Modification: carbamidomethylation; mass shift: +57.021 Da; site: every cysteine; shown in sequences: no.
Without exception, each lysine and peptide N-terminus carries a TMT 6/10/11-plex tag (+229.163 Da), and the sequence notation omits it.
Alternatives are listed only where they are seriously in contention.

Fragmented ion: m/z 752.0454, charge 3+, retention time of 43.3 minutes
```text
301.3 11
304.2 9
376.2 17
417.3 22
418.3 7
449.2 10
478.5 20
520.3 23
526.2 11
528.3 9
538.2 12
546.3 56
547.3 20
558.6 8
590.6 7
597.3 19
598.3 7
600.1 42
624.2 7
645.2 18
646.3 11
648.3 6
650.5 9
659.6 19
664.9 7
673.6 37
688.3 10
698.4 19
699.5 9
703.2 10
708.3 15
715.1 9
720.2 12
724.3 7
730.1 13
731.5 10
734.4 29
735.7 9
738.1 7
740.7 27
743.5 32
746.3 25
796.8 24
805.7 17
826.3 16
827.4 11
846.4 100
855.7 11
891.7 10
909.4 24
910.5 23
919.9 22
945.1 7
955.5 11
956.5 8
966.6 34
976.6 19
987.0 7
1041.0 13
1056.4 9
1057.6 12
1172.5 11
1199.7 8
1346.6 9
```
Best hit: APQATQEQDFYTVELER - firm
Monoisotopic mass: 2253.1116 Da | Bonds covered: 13 of 16 | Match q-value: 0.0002 | Organism: Homo sapiens | Residues whose order the peaks leave open: P2-Q3, Q8-D9, E16-R17
Assignments:
ion	m/z
b13-H2O++	846.4
y4+	546.3
b9++	600.1
b10++	673.6
y6+	746.3
y7+	909.4
b14++ or y15-H2O++	919.9
y3+	417.3
y4+ isotope	547.3
b4+	597.3
b5+	698.4
y5+	645.2
b6+	826.3
b3+	526.2
b1+	301.3
b7+	955.5
y2+	304.2
y8+	1056.4
y11++	715.1
b5+ isotope	699.5
y10++	650.5
b4+ isotope	598.3
y3+ isotope	418.3

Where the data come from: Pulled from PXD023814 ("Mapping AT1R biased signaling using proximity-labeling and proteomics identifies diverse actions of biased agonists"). Species sampled: Homo sapiens. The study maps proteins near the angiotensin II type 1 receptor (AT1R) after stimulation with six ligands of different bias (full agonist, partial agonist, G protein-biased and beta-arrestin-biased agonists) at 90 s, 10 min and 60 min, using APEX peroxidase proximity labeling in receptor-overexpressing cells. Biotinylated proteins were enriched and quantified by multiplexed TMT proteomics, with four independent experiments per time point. Digest: trypsin. Which fragmentation method? CID. Fragment m/z values are accurate only to about 0.5.